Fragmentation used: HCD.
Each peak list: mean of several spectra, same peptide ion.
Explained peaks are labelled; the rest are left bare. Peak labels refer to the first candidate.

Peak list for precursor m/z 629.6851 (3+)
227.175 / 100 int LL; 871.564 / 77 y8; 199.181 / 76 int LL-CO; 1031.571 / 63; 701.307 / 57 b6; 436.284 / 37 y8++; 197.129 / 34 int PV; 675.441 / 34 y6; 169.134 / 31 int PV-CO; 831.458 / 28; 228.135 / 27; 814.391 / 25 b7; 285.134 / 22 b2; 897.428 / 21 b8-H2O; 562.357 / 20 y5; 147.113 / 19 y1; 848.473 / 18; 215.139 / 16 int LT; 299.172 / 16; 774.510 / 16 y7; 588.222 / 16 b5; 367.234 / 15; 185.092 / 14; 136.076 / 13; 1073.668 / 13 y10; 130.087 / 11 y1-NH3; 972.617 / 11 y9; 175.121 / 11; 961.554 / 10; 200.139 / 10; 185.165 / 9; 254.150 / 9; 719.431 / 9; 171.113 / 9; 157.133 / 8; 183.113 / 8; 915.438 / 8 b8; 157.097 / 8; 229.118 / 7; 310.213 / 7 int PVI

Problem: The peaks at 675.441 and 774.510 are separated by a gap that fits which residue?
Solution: The step is 99.069; valine (V) has residue mass 99.068 and matches it.

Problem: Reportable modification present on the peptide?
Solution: The answer is no.

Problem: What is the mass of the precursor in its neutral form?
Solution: Subtract 1.00728 from the m/z and multiply the result by 3: 1886.033 Da.

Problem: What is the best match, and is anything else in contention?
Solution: FHGDMLLTTPVISSLKK [high]

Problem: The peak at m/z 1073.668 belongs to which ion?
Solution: m/z 1073.668, ion y10, the last 10 residues (TTPVISSLKK), charge 1+.